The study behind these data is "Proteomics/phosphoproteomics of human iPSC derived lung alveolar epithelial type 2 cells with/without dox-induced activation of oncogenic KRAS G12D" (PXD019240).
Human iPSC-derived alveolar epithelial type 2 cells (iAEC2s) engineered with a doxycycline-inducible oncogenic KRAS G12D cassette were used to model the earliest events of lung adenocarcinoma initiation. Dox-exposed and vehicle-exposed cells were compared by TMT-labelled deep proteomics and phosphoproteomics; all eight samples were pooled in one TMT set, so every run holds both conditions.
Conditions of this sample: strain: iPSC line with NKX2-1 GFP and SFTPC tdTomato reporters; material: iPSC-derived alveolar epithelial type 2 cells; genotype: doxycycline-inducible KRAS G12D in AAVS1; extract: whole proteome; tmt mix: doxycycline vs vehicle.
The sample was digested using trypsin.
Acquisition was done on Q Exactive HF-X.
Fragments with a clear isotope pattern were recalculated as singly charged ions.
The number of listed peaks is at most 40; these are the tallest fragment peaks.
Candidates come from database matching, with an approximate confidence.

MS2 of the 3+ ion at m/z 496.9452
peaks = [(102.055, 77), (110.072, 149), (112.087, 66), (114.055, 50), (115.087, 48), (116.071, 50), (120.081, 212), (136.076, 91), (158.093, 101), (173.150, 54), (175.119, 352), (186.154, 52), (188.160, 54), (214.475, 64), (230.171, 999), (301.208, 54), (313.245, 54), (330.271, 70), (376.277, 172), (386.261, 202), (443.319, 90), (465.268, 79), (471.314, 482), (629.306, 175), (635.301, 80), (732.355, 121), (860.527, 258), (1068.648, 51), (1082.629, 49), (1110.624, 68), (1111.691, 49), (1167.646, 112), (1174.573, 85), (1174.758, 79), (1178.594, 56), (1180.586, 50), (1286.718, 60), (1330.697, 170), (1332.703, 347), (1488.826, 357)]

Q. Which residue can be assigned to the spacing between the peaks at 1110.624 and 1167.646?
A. The gap comes to 57.022. The residue that fits is glycine (G), residue mass 57.021.

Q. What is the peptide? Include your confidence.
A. [TMT6plex]-ASK[TMT6plex]DYSGFR
Estimated probability: 99%

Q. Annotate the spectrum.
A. immonium R-NH3 112.087, immonium F 120.081, immonium Y 136.076, y1-NH3 158.093, y1 175.119, whole tag 230.171, b1 301.208, y5 629.306, b4 860.527, a6 1082.629, b6 1110.624, b7 1167.646, precursor 1488.826

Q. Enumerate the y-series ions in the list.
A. y1 and y5.